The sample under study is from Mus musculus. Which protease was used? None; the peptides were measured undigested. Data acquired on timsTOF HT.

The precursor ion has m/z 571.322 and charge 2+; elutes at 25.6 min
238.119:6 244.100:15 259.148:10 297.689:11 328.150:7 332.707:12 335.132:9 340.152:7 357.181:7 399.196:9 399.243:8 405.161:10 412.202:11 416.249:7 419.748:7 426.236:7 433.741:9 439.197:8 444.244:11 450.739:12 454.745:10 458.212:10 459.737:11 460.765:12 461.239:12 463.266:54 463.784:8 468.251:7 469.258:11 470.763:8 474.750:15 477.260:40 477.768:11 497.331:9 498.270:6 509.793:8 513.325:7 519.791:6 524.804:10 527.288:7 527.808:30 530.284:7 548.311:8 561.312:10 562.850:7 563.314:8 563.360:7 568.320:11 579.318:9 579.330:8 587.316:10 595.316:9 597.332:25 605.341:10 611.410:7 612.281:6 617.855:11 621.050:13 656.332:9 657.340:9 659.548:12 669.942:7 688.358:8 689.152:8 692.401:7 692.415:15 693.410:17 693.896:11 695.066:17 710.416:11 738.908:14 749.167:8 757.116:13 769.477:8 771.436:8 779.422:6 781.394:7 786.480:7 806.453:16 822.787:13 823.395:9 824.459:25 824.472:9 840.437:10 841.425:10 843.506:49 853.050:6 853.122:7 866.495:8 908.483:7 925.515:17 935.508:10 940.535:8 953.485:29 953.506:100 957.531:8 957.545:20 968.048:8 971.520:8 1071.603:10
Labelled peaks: 412.20 = b8-17(2+), 416.25 = y4, 439.20 = b5-18, 468.25 = b9-18(2+), 470.76 = y9-17(2+), 477.26 = b9(2+), 524.80 = b10-18(2+), 527.81 = y10(2+), 786.48 = y7, 823.40 = b8-17, 840.44 = b8, 843.51 = y8, 925.52 = a9, 935.51 = b9-18, 940.54 = y9-17, 953.51 = b9, 957.55 = y9
Leading candidate: SPNGTIRNILG 99%
Calculated monoisotopic mass: 1140.6251 Da; Bond coverage: 7 of 10; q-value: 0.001; Measured neutral mass: 1140.629 Da